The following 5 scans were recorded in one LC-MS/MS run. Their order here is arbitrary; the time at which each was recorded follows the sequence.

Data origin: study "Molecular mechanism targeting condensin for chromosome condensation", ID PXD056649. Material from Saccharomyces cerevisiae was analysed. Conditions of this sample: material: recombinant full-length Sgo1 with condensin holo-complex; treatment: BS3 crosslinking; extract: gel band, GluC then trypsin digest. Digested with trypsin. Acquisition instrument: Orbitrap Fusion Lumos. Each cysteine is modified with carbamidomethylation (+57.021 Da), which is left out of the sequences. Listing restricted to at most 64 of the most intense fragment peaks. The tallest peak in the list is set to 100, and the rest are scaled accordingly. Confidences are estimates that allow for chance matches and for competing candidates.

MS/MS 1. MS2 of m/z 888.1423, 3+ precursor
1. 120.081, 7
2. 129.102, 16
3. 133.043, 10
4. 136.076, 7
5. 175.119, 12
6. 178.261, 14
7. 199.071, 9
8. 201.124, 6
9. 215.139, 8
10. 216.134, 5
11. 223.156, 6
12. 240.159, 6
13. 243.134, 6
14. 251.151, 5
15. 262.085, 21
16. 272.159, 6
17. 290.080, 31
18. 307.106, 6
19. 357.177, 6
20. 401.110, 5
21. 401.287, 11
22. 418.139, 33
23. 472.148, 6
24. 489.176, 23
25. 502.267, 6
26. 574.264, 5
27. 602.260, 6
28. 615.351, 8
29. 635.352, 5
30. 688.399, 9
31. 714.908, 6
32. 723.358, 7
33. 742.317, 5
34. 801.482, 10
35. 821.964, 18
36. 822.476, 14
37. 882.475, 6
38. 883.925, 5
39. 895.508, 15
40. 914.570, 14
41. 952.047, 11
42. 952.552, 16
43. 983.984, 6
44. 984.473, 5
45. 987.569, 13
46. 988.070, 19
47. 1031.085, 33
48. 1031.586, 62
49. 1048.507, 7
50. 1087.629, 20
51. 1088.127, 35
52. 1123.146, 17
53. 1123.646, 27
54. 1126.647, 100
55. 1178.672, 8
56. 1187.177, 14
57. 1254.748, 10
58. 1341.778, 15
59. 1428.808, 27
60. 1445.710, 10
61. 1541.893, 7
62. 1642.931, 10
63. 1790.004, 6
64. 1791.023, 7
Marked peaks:
y1 +R: 175.12
y3 +LI: 401.29
y6 +ATD: 688.40
y7 +L: 801.48
y8 +I: 914.57
y10 +PD: 1126.65
y11 +K: 1254.75
y12 +S: 1341.78
y13 +S: 1428.81
y13^2: 714.91
y14 +I: 1541.89
y15 +T: 1642.93
y16 +F: 1790.00
y16^2: 895.51
y17^2 +L: 952.05
y18^2 +A: 987.57
y19^2 +S: 1031.09
y20^2 +L: 1087.63
y21^2 +A: 1123.15
y22^2 +Q: 1187.18
b2 +CE: 290.08
b3 +Q: 418.14
b4 +A: 489.18
b5 +L: 602.26
y22-17^2: 1178.67
b3-17: 401.11
b4-17: 472.15
b7-18: 742.32
a1: 133.04
a2: 262.09
a5: 574.26
p-17^3: 882.48
internal LS: 201.12
internal TI: 215.14
internal SK: 216.13
internal ALS: 272.16
Imm-F: 120.08
y17^2 13C: 952.55
y18^2 13C: 988.07
y19^2 13C: 1031.59
y20^2 13C: 1088.13
y21^2 13C: 1123.65
Peptide matches:
1. CEQALSALFTISSKPDILATDLIR [99%]
Recorded at 119.3 min

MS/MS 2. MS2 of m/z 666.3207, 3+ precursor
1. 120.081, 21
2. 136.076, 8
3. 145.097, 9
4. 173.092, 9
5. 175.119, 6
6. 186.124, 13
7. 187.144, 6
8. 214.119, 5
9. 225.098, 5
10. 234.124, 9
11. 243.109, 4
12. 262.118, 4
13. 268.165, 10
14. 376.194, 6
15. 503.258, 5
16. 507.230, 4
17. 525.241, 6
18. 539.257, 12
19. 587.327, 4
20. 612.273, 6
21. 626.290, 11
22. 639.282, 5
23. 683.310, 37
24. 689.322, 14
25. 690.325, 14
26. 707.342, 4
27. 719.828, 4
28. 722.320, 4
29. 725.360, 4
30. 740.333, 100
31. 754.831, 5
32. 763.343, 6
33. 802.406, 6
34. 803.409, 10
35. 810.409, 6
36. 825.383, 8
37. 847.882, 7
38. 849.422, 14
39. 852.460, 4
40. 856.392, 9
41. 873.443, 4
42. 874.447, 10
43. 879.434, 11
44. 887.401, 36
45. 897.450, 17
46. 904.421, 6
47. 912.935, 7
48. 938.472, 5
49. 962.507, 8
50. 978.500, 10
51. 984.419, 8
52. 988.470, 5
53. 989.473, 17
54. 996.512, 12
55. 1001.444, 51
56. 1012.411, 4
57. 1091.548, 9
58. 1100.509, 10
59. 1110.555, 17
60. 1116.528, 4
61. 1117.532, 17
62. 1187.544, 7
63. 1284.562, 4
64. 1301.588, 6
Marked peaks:
y1 +R: 175.12
y3 +NS: 376.19
y4 +Y: 539.26
y5 +S: 626.29
y6 +G: 683.31
y7 +G: 740.33
y8 +F: 887.40
y9 +N: 1001.44
y10 +V: 1100.51
y11 +S: 1187.54
y12 +N: 1301.59
y13^2 +H: 719.83
y14^2 +S: 763.34
y16^2 +SV: 856.39
y17^2 +L: 912.94
b2 +AT: 173.09
b8: 810.41
b9 +S: 897.45
b10 +V: 996.51
b11 +N: 1110.56
y7-18: 722.32
y9-17: 984.42
y12-17: 1284.56
y14-17^2: 754.83
y16-17^2: 847.88
y17-17^2: 904.42
b3-18: 268.17
b9-18: 879.43
b10-18: 978.50
a2: 145.10
internal VN-28: 186.12
internal VN: 214.12
internal SH: 225.10
internal NF-28: 234.12
internal NF: 262.12
Imm-F: 120.08
Imm-Y: 136.08
Peptide matches:
1. ATLSVSHNSVNFGGSYNSR [99%]
Recorded at 64.3 min

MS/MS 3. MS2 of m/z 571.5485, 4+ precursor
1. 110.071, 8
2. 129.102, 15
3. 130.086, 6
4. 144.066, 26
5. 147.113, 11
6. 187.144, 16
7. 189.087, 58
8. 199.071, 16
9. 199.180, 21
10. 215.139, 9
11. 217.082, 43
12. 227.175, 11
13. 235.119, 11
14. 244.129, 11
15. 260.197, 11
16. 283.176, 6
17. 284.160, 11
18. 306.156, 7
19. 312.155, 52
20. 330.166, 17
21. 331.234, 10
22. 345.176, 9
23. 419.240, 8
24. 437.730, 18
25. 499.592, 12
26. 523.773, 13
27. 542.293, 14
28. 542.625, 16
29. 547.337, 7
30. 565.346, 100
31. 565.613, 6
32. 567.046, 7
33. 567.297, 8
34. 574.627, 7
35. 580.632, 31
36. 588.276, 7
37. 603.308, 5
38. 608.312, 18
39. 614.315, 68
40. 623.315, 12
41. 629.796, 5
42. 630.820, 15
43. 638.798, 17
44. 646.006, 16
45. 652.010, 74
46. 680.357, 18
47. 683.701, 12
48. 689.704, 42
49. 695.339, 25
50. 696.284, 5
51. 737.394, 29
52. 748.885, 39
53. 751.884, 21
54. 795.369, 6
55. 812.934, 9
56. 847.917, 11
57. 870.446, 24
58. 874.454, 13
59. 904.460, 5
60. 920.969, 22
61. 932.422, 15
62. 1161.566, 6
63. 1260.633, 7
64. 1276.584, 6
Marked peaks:
y1 +K: 147.11
y2 +L: 260.20
y3 +A: 331.23
y5 +PH: 565.35
y5^2: 283.18
y7 +GD: 737.39
y8 +H: 874.45
y8^2: 437.73
y10^2 +AT: 523.77
y11 +D: 1161.57
y12 +V: 1260.63
y12^2: 630.82
y13^2 +V: 680.36
y14^2 +H: 748.89
y14^3: 499.59
y15^2 +K: 812.93
y15^3: 542.29
y16^2 +N(deam): 870.45
y16^3: 580.63
y17^2 +T: 920.97
y17^3: 614.32
y18^3 +L: 652.01
y19^3 +L: 689.70
b2 +DT: 217.08
b3 +L: 330.17
y1-18: 129.10
y1-17: 130.09
b2-18: 199.07
b3-18: 312.16
a2: 189.09
p-18^4: 567.05
p-17^4: 567.30
internal TL-28: 187.14
internal LL-28: 199.18
internal TL: 215.14
internal LL: 227.18
internal PH: 235.12
internal N(deam)K: 244.13
internal PHA: 306.16
internal TN(deam)K: 345.18
internal PHAL: 419.24
Imm-H: 110.07
y15^3 13C: 542.63
Peptide matches:
1. DTLLTN(deam)KHVVDATHGDPHALK [95%]
Recorded at 58.4 min

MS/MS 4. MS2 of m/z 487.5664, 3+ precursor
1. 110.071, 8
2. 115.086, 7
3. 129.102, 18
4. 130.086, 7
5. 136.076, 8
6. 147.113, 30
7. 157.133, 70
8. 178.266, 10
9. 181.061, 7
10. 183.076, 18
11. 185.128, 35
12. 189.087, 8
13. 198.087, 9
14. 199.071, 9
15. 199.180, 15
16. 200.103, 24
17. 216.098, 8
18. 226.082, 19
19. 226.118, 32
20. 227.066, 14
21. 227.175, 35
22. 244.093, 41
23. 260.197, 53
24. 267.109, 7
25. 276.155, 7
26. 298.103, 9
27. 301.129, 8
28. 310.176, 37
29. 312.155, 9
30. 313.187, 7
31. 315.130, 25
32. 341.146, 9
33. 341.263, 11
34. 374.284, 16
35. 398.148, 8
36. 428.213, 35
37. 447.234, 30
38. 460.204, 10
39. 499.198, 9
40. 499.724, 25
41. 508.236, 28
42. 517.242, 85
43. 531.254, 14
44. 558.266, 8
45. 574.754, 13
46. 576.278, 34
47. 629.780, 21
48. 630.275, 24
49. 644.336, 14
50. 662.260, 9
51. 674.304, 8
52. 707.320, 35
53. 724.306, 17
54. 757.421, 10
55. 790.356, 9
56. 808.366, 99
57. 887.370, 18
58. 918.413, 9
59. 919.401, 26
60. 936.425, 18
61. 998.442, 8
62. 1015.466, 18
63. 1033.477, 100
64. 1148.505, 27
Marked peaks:
y1 +K: 147.11
y2 +Y: 310.18
y3 +H: 447.23
y4 +E: 576.28
y5 +M: 707.32
y6 +T: 808.37
y7 +Q: 936.43
y8 +P: 1033.48
y8^2: 517.24
y9 +D: 1148.51
y9^2: 574.75
y11^2 +AQ: 674.30
b2 +LA: 185.13
b3 +Q: 313.19
b4 +D: 428.21
y1-18: 129.10
y1-17: 130.09
y4-18: 558.27
y6-18: 790.36
y7-18: 918.41
y7-17: 919.40
y7-17^2: 460.20
y8-18: 1015.47
y10-18^2: 629.78
y10-17^2: 630.28
b5-17: 508.24
a2: 157.13
internal AQ: 200.10
internal QD-28: 216.10
internal PQ: 226.12
internal QD: 244.09
internal EH: 267.11
internal HY: 301.13
internal AQD: 315.13
internal QDP: 341.15
internal MEH: 398.15
internal TMEH: 499.20
internal PQTMEH: 724.31
Imm-H: 110.07
Imm-Y: 136.08
Peptide matches:
1. LAQDPQTMEHYK [99%]
Recorded at 48.6 min

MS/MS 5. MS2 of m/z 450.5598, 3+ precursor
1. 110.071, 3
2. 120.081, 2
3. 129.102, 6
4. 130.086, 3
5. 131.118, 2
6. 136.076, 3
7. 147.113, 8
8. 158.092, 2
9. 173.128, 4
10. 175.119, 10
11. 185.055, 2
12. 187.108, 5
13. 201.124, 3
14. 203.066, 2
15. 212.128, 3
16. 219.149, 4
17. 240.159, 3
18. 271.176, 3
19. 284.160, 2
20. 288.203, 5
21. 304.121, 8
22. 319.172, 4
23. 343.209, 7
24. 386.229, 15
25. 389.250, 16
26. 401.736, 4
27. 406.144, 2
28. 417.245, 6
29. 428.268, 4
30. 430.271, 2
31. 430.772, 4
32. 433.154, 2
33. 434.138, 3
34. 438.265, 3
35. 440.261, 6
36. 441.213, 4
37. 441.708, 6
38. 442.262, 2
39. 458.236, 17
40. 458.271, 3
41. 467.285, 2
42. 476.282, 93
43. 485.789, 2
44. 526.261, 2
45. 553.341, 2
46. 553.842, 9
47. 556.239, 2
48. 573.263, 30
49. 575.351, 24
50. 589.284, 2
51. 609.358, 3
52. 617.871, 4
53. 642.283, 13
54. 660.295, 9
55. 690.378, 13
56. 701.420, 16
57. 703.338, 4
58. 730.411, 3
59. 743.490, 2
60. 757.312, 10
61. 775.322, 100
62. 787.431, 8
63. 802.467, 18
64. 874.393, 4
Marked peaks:
y1 +R: 175.12
y2 +L: 288.20
y3 +T: 389.25
y4 +S: 476.28
y5 +V: 575.35
y6 +D: 690.38
b3 +RSV: 343.21
b4 +D: 458.24
b5 +D: 573.26
b6 +S: 660.30
b7 +D: 775.32
b8 +V: 874.39
y1-17: 158.09
y2-17: 271.18
y4-18: 458.27
b4-17: 441.21
b5-17: 556.24
b6-18: 642.28
b7-18: 757.31
internal DS-18: 185.06
internal SV: 187.11
internal DS: 203.07
Peptide matches:
1. RSVDDSDVSTLR [99%]
Recorded at 46.7 min